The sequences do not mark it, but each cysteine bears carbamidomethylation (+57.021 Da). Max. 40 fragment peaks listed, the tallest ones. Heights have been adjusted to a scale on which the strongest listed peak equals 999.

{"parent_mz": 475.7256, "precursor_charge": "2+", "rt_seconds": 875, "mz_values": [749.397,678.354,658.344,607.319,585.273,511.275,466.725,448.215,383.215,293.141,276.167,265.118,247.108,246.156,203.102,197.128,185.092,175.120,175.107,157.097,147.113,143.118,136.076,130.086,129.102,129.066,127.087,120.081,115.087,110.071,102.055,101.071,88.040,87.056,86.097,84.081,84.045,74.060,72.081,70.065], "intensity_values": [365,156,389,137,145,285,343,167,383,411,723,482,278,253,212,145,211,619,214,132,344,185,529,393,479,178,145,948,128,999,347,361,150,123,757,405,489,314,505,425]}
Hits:
#1 EYFQHAR (prob. 99%)
Matched intensity: 45% | Bond coverage: 5 of 6 | Protein's organism: Mus musculus | Precursor neutral mass: 949.437 Da
Identified fragments: 84.045 -> Imm-E-H2O, 101.071 -> Imm-Q, 102.055 -> a1, 110.071 -> Imm-H, 120.081 -> Imm-F, 136.076 -> Imm-Y, 175.120 -> y1, 246.156 -> y2, 265.118 -> a2, 383.215 -> y3, 466.725 -> prec-H2O++, 511.275 -> y4, 658.344 -> y5

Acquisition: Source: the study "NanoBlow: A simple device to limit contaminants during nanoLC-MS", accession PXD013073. This sample is of Mus musculus origin. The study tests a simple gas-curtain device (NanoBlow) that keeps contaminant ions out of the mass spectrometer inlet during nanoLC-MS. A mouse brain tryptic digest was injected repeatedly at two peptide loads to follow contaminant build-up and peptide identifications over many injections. Digestion protease: trypsin. The fragmentation method was HCD, and the measurements were made on Q Exactive.